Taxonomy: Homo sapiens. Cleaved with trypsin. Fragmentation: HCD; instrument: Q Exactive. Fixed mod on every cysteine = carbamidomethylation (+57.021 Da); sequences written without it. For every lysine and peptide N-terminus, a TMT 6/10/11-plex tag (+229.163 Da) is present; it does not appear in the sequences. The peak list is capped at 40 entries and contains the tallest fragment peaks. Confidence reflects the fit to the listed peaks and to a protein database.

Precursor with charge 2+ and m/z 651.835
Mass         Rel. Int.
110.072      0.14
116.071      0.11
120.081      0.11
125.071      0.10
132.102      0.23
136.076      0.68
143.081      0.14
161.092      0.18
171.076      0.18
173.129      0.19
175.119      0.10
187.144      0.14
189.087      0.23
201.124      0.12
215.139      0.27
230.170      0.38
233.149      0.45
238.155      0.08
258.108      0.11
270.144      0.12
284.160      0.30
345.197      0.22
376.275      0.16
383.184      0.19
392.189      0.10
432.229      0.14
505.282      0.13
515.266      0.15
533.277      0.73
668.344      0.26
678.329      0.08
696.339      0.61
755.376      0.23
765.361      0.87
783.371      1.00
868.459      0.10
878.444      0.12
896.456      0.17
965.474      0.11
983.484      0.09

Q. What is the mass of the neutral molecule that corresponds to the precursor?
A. (m/z − 1.00728) × 2 = 1301.655 Da.

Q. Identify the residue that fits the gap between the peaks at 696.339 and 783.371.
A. A gap of 87.032 fits serine (S), residue mass 87.032.

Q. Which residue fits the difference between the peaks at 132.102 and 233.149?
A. The distance between the peaks is 101.047, which fits the residue mass of threonine (T), 101.048.

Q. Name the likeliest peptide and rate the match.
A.
- DSTYSLSSTL 99%

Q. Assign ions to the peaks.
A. y(1)+ 132.102, imm(Y) 136.076, int ST-CO 161.092, int ST-H2O 171.076, int SL-CO 173.129, int ST 189.087, int SL 201.124, y(2)-H2O+ 215.139, whole tag 230.170, y(2)+ 233.149, b(1)+ 345.197, b(2)+ 432.229, a(3)+ 505.282, b(3)-H2O+ 515.266, b(3)+ 533.277, a(4)+ 668.344, b(4)-H2O+ 678.329, b(4)+ 696.339, a(5)+ 755.376, b(5)-H2O+ 765.361, b(5)+ 783.371, a(6)+ 868.459, b(6)-H2O+ 878.444, b(6)+ 896.456, b(7)-H2O+ 965.474, b(7)+ 983.484

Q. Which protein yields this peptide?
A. Immunoglobulin kappa constant (IGKC, P01834), residues 63 to 72; number of other genes with the same peptide: 1.

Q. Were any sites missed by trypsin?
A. No site was missed.

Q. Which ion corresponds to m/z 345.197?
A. For m/z 345.197, the assignment is b(1)+: the first residue (D), charge 1+.